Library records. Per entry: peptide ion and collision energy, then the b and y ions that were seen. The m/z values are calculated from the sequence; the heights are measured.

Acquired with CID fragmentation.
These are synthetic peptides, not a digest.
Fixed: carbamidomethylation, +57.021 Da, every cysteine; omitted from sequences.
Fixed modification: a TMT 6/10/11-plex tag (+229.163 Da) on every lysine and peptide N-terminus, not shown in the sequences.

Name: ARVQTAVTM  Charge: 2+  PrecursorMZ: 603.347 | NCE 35
1. (251.106 19) (y2)
2. (301.207 1) (b1)
3. (342.721 2) (b4^2+)
4. (350.174 1) (y3)
5. (393.245 7) (b5^2+)
6. (428.764 53) (b6^2+)
7. (457.308 4) (b2)
8. (478.298 94) (b7^2+)
9. (522.259 1) (y5)
10. (528.822 100) (b8^2+)
11. (556.377 3) (b3)
12. (684.435 5) (b4)
13. (785.483 4) (b5)
14. (856.520 22) (b6)
15. (905.487 2) (y8)
16. (955.589 50) (b7)
17. (1056.636 5) (b8)

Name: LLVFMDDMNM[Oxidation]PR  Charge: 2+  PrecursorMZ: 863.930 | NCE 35
1. (343.254 29) (b1)
2. (456.338 57) (b2)
3. (555.407 57) (b3)
4. (664.291 57) (y5)
5. (702.475 29) (b4)
6. (779.317 71) (y6)
7. (833.516 57) (b5)
8. (948.543 100) (b6)
9. (1025.385 14) (y8)
10. (1063.570 100) (b7)
11. (1172.453 43) (y9)
12. (1271.522 29) (y10)
13. (1384.606 14) (y11)

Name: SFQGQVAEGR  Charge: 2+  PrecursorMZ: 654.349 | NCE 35
1. (232.140 55) (y2)
2. (317.202 29) (b1)
3. (361.183 6) (y3)
4. (432.220 17) (y4)
5. (464.271 31) (b2)
6. (496.251 1) (y9^2+)
7. (531.289 16) (y5)
8. (592.329 61) (b3)
9. (659.347 4) (y6)
10. (716.369 55) (y7)
11. (777.409 94) (b5)
12. (844.427 30) (y8)
13. (876.478 68) (b6)
14. (947.515 53) (b7)
15. (991.496 46) (y9)
16. (1076.557 100) (b8)
17. (1133.579 26) (b9)

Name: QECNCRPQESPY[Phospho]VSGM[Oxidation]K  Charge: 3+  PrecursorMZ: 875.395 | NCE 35
1. (358.229 2) (b1)
2. (376.276 4) (y1)
3. (487.271 5) (b2)
4. (523.311 1) (y2)
5. (539.242 11) (b6^2+)
6. (580.333 2) (y3)
7. (587.768 1) (b7^2+)
8. (647.302 2) (b3)
9. (651.798 7) (b8^2+)
10. (667.365 3) (y4)
11. (716.319 18) (b9^2+)
12. (725.828 2) (y10^2+)
13. (759.835 100) (b10^2+)
14. (761.345 18) (b4)
15. (766.433 2) (y5)
16. (774.354 2) (y11^2+)
17. (808.361 5) (b11^2+)
18. (852.405 6) (y12^2+)
19. (921.376 4) (b5)
20. (932.420 1) (y13^2+)
21. (979.410 4) (b13^2+)
22. (989.442 1) (y14^2+)
23. (1009.463 2) (y6)
24. (1051.437 2) (b15^2+)
25. (1069.457 4) (y15^2+)
26. (1077.477 3) (b6)
27. (1106.516 32) (y7)
28. (1124.955 5) (b16^2+)
29. (1133.978 4) (y16^2+)
30. (1193.547 8) (y8)
31. (1431.631 1) (b9)
32. (1547.701 1) (y11)

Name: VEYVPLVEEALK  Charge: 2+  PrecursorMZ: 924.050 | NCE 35
1. (329.239 12) (b1)
2. (376.276 20) (y1)
3. (458.281 40) (b2)
4. (459.279 15) (y6^2+)
5. (489.360 12) (y2)
6. (560.397 18) (y3)
7. (621.345 80) (b3)
8. (689.440 13) (y4)
9. (720.413 100) (b4)
10. (817.466 3) (b5)
11. (818.482 17) (y5)
12. (917.551 3) (y6)
13. (930.550 5) (b6)
14. (1029.618 7) (b7)
15. (1030.635 15) (y7)
16. (1127.687 90) (y8)
17. (1158.661 3) (b8)
18. (1226.756 10) (y9)
19. (1287.703 5) (b9)
20. (1358.740 3) (b10)
21. (1389.819 5) (y10)
22. (1471.825 3) (b11)
23. (1518.862 3) (y11)

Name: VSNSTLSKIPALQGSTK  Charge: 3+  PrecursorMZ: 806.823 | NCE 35
1. (329.239 5) (b1)
2. (376.276 9) (y1)
3. (416.271 3) (b2)
4. (477.323 4) (y2)
5. (515.808 8) (y8^2+)
6. (530.314 4) (b3)
7. (564.355 6) (y3)
8. (572.350 1) (y9^2+)
9. (617.346 3) (b4)
10. (621.377 23) (y4)
11. (638.387 60) (b8^2+)
12. (694.929 100) (b9^2+)
13. (718.393 6) (b5)
14. (743.456 16) (b10^2+)
15. (749.435 13) (y5)
16. (750.979 7) (y10^2+)
17. (778.974 33) (b11^2+)
18. (794.495 9) (y11^2+)
19. (831.477 4) (b6)
20. (835.516 17) (b12^2+)
21. (851.037 4) (y12^2+)
22. (862.520 11) (y6)
23. (899.546 23) (b13^2+)
24. (901.561 3) (y13^2+)
25. (918.509 4) (b7)
26. (928.056 5) (b14^2+)
27. (933.557 4) (y7)
28. (945.077 5) (y14^2+)
29. (971.572 4) (b15^2+)
30. (1002.099 3) (y15^2+)
31. (1022.096 5) (b16^2+)
32. (1030.609 84) (y8)
33. (1045.615 16) (y16^2+)
34. (1143.693 6) (y9)
35. (1275.767 3) (b8)
36. (1388.851 9) (b9)